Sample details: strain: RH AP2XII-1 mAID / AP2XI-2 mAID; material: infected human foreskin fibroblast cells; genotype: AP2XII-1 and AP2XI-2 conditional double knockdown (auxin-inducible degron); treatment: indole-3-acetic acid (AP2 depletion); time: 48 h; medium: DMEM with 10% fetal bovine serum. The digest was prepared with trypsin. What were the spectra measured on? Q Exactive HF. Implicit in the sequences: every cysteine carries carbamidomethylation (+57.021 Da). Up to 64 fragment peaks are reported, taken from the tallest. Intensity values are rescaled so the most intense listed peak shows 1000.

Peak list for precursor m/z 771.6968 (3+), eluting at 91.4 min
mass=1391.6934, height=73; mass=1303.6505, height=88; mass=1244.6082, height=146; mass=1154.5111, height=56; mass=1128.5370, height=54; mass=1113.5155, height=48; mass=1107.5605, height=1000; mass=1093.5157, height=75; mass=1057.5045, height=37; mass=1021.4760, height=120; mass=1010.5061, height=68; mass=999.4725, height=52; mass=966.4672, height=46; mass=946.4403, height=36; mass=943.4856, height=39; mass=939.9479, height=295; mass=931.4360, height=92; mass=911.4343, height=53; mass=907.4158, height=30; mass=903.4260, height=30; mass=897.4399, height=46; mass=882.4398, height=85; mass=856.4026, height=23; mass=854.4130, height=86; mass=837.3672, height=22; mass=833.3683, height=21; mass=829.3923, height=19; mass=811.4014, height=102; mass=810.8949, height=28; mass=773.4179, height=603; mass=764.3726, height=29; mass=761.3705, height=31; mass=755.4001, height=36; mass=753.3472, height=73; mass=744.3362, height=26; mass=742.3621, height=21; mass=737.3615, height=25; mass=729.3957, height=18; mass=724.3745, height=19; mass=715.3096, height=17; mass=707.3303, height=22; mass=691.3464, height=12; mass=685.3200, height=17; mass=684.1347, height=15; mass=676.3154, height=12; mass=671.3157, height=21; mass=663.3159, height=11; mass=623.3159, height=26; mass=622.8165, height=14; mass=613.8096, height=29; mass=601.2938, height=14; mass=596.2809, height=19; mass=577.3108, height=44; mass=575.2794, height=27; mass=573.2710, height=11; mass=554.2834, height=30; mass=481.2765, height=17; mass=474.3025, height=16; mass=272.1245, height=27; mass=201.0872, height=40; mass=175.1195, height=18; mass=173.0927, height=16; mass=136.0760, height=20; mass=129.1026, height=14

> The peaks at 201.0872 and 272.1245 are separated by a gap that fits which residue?
Measured gap 71.0373 versus residue mass 71.0371: a match to alanine (A).

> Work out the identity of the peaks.
y1 +R (175.1195), y5 (577.3108), y6 +F (724.3745), y7 +S (811.4014), y8 +A (882.4398), y9 +Q (1010.5061), y10 +P (1107.5605), y10^2 (554.2834), y11 +H (1244.6082), y11^2 (622.8165), y12 +F (1391.6934), y14^2 +TQ (810.8949), y15^2 +S (854.4130), y16^2 +N (911.4343), y17^2 +G (939.9479), y18^2 +Y (1021.4760), b2 +AE (201.0872), b3 +A (272.1245), y11-H2O^2 (613.8096), y17-NH3^2 (931.4360), a2 (173.0927), Y immonium (136.0760)

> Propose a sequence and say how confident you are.
AEAYGNSTQFHPQASFPAYAR (99%)